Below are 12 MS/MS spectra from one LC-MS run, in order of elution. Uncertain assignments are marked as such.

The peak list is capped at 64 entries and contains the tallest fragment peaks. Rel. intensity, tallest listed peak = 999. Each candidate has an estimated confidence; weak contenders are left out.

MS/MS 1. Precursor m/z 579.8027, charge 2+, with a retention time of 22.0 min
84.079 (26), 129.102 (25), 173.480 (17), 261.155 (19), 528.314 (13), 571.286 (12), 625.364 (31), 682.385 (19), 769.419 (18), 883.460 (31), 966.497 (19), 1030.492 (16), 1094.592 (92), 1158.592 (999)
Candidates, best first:
* KM[Oxidation]NSGPPGLGGK, probability 0.90
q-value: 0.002
Measured neutral mass: 1157.591 Da
Residues the ladder does not order: P7-L9, G10-K12
Fragment matches: prec (1158.592); y7 (625.364); y10 (883.460); immonium K-NH3 (84.079); y1-H2O (129.102); y11-CH4SO (966.497); y3 (261.155); y8 (682.385); y9 (769.419); y11 (1030.492); y6 (528.314); prec-NH3 2+ (571.286)

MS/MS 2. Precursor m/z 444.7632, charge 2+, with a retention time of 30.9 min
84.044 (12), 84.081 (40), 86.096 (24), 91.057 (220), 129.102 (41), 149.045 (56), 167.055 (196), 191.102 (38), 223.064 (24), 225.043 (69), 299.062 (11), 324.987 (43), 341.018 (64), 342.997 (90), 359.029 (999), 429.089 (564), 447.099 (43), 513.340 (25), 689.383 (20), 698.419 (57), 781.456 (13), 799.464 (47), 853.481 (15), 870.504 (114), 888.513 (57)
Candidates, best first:
* KIASIGQTA, probability 0.45
* KTGILNATA, probability 0.30
* KAIIQSGTA, probability 0.15
More than one sequence is compatible with the scan.
Measured neutral mass: 887.512 Da
Fragment matches (top candidate): prec (888.513); b7 (698.419); b8 (799.464); immonium K-NH3 (84.081); y2 (191.102); b5 (513.340); immonium L/I (86.096); b8-H2O (781.456); immonium Q-NH3 (84.044)

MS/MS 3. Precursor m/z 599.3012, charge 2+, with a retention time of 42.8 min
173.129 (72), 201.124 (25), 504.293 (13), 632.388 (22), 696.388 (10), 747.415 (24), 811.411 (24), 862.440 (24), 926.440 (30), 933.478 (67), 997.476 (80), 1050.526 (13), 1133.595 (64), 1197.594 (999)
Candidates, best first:
* SLADDKM[Oxidation]VRF, probability 0.90
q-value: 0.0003
Measured neutral mass: 1196.588 Da
Residues the ladder does not order: S1-L2, K6-F10
Fragment matches: prec (1197.594); y8 (997.476); a2 (173.129); y8-CH4SO (933.478); y7 (926.440); b2 (201.124); y6-CH4SO (747.415); y6 (811.411); y7-CH4SO (862.440); y5-CH4SO (632.388); y4-CH4SO (504.293); y5 (696.388)

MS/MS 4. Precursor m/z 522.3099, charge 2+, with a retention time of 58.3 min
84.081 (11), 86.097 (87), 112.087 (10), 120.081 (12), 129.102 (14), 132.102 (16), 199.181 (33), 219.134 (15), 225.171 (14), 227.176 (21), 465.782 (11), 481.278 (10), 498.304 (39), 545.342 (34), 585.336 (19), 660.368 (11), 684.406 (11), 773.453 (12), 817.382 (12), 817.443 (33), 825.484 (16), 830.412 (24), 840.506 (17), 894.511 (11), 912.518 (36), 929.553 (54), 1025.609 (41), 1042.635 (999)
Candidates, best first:
* LIKNGADISL, probability 0.50
* LLNEKNISL, probability 0.25
More than one sequence is compatible with the scan.
Measured neutral mass: 1042.605 Da
Fragment matches (top candidate): immonium L/I (86.097); b9 (912.518); y8 (817.443); a2 (199.181); b2 (227.176); y1 (132.102); b8 (825.484); y2 (219.134); b9-H2O (894.511); immonium K-NH3 (84.081)
Likely also present: RLLDSVRAI, 2+, precursor 521.82. Ions: b4 (498.304); y5 (545.342); b5 (585.336); y6 (660.368); b6 (684.406); y7 (773.453); b7 (840.506)

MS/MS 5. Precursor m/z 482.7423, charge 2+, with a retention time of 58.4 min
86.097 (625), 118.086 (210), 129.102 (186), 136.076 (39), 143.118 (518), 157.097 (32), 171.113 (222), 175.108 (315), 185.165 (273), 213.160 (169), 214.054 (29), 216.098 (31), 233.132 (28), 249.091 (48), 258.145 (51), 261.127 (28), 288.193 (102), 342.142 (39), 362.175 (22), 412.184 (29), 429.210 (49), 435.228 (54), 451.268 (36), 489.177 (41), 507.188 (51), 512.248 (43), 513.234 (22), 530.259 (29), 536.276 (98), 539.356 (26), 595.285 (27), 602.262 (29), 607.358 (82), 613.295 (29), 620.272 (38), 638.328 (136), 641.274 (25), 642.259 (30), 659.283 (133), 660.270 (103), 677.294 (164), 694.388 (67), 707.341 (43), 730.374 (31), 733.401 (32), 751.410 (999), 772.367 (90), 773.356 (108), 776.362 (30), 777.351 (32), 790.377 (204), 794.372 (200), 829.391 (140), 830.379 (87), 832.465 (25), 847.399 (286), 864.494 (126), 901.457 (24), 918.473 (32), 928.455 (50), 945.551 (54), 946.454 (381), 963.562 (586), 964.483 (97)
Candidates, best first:
* GLSGNTM[Oxidation]LGV, probability 0.99
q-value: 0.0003
Measured neutral mass: 963.470 Da
Residues the ladder does not order: G1-L2, G4-N5
Fragment matches: immonium L/I (86.097); a2 (143.118); y2 (175.108); b9 (847.399); b2 (171.113); y1 (118.086); b8 (790.377); y8 (794.372); b7 (677.294); b9-H2O (829.391); b7-H2O (659.283); b8-NH3 (773.356); b7-NH3 (660.270); y3 (288.193); y5 (536.276); prec (964.483); b8-H2O (772.367); b9-NH3 (830.379); y4 (435.228); b3 (258.145); b5 (429.210); TM[Oxidation] internal (249.091); b6-H2O (512.248); y7 (707.341); y8-NH3 (777.351); y2-H2O (157.097); y8-CH4SO (730.374); NT internal (216.098); y8-H2O (776.362); b5-NH3 (412.184); b6 (530.259); b7-CH4SO (613.295); M[Oxidation]L internal (261.127); M[Oxidation]L-CO internal (233.132); TM[Oxidation]L internal (362.175); b6-NH3 (513.234)

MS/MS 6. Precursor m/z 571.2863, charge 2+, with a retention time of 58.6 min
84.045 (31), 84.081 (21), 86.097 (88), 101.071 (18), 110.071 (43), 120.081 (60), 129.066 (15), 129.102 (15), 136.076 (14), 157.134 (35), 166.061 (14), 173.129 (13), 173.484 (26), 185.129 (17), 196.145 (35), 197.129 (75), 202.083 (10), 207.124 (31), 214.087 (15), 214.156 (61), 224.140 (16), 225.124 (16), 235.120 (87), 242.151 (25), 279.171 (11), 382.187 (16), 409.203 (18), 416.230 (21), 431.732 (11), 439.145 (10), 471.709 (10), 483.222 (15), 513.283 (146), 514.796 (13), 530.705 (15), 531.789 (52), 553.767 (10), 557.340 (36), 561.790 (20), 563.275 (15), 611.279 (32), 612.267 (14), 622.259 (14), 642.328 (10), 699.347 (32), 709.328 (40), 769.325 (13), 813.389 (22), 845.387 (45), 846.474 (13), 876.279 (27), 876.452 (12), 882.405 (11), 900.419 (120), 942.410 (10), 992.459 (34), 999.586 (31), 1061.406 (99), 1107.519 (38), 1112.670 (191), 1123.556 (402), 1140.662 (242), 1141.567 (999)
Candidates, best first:
* QLSNGEPHFL, probability 0.99
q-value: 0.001
Measured neutral mass: 1140.558 Da
Residues the ladder does not order: Q1-L2, F9-L10
Fragment matches: prec (1141.567); y4 (513.283); y8 (900.419); immonium L/I (86.097); a2 (214.156); immonium F (120.081); b8-H2O (845.387); immonium H (110.071); b9-H2O (992.459); b6-H2O (611.279); y6 (699.347); immonium E-H2O (84.045); b2 (242.151); y7 (813.389); y3 (416.230); a1 (101.071); b2-H2O (224.140); PHF internal (382.187); b2-NH3 (225.124); b5-NH3 (483.222); b6-NH3 (612.267); y8-H2O (882.405); y2 (279.171); y5 (642.328)

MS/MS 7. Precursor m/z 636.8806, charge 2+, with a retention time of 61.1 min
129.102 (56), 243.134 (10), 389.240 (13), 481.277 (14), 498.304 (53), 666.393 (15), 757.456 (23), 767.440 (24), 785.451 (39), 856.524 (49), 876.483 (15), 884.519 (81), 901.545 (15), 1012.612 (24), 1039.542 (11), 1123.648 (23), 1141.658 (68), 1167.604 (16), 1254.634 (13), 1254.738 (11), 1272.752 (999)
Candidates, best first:
* RIIDVSTVKEL, probability 0.99
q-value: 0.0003
Measured neutral mass: 1271.747 Da
Residues the ladder does not order: R1-D4, V5-T7
Fragment matches: prec (1272.752); b8 (884.519); b10 (1141.658); b4 (498.304); a8 (856.524); b7 (785.451); b9 (1012.612); b7-H2O (767.440); b10-H2O (1123.648); a7 (757.456); b6-H2O (666.393); b4-NH3 (481.277); y3 (389.240); y2-H2O (243.134)

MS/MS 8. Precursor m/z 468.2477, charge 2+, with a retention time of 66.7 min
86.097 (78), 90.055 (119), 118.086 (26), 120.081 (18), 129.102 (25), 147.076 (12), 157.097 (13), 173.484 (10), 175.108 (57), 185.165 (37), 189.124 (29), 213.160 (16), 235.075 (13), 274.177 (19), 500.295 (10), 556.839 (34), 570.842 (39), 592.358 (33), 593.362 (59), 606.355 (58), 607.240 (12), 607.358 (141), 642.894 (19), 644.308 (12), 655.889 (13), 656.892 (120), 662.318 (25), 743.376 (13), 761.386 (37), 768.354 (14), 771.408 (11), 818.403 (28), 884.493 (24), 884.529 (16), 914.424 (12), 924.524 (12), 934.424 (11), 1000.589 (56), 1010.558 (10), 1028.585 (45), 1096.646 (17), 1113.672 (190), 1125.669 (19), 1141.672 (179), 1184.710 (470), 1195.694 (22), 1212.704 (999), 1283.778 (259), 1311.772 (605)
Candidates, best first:
* M[Oxidation]SASIGVVGV, probability 0.75
* LM[Oxidation]TGSGVVGV, probability 0.10
More than one sequence is compatible with the scan.
Measured neutral mass: 934.481 Da
Fragment matches (top candidate): immonium L/I (86.097); y2 (175.108); b8 (761.386); b9 (818.403); y1 (118.086); b7 (662.318); y3 (274.177); y2-H2O (157.097); b8-H2O (743.376); b2 (235.075); b7-H2O (644.308)

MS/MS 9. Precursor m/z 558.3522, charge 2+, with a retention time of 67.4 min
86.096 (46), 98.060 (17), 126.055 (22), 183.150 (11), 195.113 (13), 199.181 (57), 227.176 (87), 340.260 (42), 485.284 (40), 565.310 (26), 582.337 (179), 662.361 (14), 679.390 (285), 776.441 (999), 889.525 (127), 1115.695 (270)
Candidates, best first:
* LLLPPPPRVGG, probability 0.99
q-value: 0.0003
Measured neutral mass: 1114.690 Da
Residues the ladder does not order: P7-G11
Fragment matches: y8 (776.441); y7 (679.390); prec (1115.695); y6 (582.337); y9 (889.525); b2 (227.176); a2 (199.181); immonium L/I (86.096); b3 (340.260); y5 (485.284); y6-NH3 (565.310); y7-NH3 (662.361); PP internal (195.113)

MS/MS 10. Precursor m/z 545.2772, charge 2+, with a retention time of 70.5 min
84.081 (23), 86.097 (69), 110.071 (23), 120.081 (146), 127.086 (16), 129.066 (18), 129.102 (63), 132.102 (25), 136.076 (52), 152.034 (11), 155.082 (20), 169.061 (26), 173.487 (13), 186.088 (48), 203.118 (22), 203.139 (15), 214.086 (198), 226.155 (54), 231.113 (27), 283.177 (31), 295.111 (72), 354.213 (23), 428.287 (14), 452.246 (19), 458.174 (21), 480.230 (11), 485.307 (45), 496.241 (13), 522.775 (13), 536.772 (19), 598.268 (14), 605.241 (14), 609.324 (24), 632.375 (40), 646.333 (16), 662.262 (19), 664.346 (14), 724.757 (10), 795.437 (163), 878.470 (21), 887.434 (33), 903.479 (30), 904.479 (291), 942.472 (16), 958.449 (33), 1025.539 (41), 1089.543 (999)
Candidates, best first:
* FM[Oxidation]YFGPKAL, probability 0.99
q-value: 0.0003
Measured neutral mass: 1088.540 Da
Residues the ladder does not order: P6-K7
Fragment matches: prec (1089.543); y7 (795.437); immonium F (120.081); b2 (295.111); immonium L/I (86.097); immonium Y (136.076); y5 (485.307); y6 (632.375); b8 (958.449); GPK internal (283.177); b2-CH4SO (231.113); y1 (132.102); GPKA internal (354.213); immonium K-NH3 (84.081); b3 (458.174); y8-CH4SO (878.470); b5 (662.262); y8 (942.472); y2 (203.139); b4 (605.241); b5-CH4SO (598.268); y4 (428.287)

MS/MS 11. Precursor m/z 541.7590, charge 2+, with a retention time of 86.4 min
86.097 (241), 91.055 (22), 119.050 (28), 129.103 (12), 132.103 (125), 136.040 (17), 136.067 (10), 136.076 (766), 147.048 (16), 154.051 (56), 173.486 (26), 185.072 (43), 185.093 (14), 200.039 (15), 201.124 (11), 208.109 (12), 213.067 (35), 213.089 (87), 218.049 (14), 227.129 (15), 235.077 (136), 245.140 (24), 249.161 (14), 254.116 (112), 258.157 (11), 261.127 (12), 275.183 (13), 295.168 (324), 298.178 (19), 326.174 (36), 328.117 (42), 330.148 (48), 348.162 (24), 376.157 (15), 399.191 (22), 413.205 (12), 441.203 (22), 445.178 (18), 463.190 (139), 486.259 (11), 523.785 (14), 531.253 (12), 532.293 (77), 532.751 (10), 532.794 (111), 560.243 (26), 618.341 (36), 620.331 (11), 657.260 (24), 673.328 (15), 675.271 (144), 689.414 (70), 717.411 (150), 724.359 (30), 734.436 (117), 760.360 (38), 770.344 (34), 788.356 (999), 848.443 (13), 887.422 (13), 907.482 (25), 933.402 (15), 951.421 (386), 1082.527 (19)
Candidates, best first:
* SM[Oxidation]IDPDIYL, probability 0.99
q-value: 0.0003
Measured neutral mass: 1081.503 Da
Residues the ladder does not order: S1-M2
Fragment matches: b7 (788.356); immonium Y (136.076); b8 (951.421); y2 (295.168); immonium L/I (86.097); b6 (675.271); b4 (463.190); b2 (235.077); y1 (132.103); DP internal (213.089); b3-H2O (330.148); DPD internal (328.117); a7 (760.360); IDP internal (326.174); b7-H2O (770.344); b7-CH4SO (724.359); b5 (560.243); b3 (348.162); b6-H2O (657.260); b4-CH4SO (399.191); IDPD internal (441.203); b4-H2O (445.178); M[Oxidation]ID internal (376.157); b8-H2O (933.402); DP-CO internal (185.093); y7 (848.443); b8-CH4SO (887.422); M[Oxidation]I internal (261.127); y5 (620.331); prec-H2O 2+ (532.751)

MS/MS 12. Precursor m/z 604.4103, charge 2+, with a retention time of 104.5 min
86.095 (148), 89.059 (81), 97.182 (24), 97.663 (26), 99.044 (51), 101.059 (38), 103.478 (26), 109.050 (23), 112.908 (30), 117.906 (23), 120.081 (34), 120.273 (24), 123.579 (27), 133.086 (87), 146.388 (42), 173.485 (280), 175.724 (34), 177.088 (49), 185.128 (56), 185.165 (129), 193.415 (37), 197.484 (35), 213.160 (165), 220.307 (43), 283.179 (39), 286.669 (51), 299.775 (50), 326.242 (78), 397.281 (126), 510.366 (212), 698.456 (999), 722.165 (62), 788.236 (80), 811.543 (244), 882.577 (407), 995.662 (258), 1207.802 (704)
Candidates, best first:
* VLIALPSLRIL, probability 0.90
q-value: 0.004
Measured neutral mass: 1206.806 Da
Residues the ladder does not order: V1-L2, P6-L11
Fragment matches: y6 (698.456); y8 (882.577); y9 (995.662); y7 (811.543); b5 (510.366); b2 (213.160); immonium L/I (86.095); a2 (185.165); b4 (397.281); b3 (326.242); IA internal (185.128)

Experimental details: The sample analysed here came from Homo sapiens. Experimental condition: run type: fraction series; strain: SK-N-MC expressing HLA-A*02:01; material: cells; health: Ewing sarcoma; treatment: untreated; extract: HLA class I peptides (bb7.2 immunoprecipitation); fraction: 1. Digestion protocol: none (no protease). The peptides were measured on Orbitrap Fusion.